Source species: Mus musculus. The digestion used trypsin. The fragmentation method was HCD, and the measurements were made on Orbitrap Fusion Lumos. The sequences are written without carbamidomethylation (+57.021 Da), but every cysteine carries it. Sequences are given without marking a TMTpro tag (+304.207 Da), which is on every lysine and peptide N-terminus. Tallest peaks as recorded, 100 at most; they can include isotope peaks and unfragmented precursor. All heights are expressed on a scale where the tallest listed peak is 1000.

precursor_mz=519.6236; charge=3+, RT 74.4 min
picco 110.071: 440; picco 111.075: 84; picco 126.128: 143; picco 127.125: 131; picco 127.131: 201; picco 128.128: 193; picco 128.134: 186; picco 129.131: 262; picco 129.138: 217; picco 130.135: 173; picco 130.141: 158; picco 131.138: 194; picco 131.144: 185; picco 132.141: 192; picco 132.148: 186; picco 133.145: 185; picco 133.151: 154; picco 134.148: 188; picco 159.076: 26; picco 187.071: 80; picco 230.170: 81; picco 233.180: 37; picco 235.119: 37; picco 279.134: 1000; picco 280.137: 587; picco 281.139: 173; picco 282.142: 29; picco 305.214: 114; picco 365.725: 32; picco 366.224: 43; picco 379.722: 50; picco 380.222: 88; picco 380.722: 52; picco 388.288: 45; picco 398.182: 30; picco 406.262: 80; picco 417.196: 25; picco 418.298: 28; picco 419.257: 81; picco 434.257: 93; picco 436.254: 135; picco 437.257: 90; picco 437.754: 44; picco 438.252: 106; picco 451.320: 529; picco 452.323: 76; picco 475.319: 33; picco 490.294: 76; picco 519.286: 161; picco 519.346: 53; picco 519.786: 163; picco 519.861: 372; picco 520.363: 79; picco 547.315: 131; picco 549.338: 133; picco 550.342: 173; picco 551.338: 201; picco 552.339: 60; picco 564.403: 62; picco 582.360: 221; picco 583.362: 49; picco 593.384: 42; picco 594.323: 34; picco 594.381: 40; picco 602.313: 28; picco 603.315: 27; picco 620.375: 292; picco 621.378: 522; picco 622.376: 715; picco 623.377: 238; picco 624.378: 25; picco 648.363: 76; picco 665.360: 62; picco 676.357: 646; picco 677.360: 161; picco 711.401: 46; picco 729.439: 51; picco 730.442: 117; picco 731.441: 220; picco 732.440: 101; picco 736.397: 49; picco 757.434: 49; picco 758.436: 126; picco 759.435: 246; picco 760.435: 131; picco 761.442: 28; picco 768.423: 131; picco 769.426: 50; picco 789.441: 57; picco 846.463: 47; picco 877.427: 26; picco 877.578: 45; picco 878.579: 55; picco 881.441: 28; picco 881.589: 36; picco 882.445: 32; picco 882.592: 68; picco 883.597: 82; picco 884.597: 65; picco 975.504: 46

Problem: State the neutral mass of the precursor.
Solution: 1555.849 Da [(m/z − 1.00728) × 3].

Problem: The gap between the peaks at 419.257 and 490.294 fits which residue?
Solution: Subtraction gives 71.037, which matches the residue mass of alanine (A) (71.037).

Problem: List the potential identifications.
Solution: NAGEIGEMK (high, 99%)

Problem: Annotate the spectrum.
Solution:
mz,ion
451.32,y1
582.36,y2
711.40,y3
768.42,y4
419.26,b1
490.29,b2
547.32,b3
676.36,b4
789.44,b5
846.46,b6
975.50,b7
648.36,a4
761.44,a5
305.21,whole tag
126.13,reporter ion
127.13,reporter ion
127.13,reporter ion
128.13,reporter ion
128.13,reporter ion
129.13,reporter ion
129.14,reporter ion
130.14,reporter ion
130.14,reporter ion
131.14,reporter ion
131.14,reporter ion
132.14,reporter ion
132.15,reporter ion
133.15,reporter ion
133.15,reporter ion
134.15,reporter ion
452.32,y1 isotope
583.36,y2 isotope
677.36,b4 isotope
769.43,y4 isotope